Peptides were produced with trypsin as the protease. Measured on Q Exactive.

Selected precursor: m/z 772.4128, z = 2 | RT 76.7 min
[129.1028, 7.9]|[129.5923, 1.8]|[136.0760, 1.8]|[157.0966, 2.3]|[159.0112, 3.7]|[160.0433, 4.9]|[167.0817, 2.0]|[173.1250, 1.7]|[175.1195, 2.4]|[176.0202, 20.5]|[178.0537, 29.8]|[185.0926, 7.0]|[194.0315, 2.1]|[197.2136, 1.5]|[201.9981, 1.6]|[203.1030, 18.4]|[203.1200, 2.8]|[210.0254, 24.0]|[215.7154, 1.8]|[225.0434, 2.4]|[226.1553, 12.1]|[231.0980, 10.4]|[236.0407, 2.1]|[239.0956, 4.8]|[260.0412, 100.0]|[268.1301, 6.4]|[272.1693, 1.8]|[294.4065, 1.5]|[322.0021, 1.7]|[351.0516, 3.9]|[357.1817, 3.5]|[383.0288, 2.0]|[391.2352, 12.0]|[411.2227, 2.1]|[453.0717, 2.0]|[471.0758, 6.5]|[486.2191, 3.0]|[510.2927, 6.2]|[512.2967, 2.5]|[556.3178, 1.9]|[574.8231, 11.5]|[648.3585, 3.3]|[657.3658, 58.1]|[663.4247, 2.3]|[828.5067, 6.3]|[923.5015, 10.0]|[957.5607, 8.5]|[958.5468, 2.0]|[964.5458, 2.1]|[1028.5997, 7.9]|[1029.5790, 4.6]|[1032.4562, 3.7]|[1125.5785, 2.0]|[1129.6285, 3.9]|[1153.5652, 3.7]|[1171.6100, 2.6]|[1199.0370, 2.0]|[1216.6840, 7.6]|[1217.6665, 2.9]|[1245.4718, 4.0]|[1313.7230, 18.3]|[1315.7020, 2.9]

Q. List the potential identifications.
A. TEPSTAEARPLPKF
Confidence: almost certain
Other contenders: -

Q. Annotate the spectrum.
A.
657.37 y12(2+)
203.10 a2
1313.72 y12
391.24 y3
231.10 b2
957.56 y8
1028.60 y9
1216.68 y11
828.51 y7
1129.63 y10
1153.57 b11
648.36 y12-H2O(2+)
486.22 internal PSTAE
556.32 y10-H2O(2+)

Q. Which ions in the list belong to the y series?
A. y3, y7, y8, y9, y10, y11 and y12.

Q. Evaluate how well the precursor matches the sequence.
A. The error is +4.4 ppm, given a calculated m/z of 772.4094.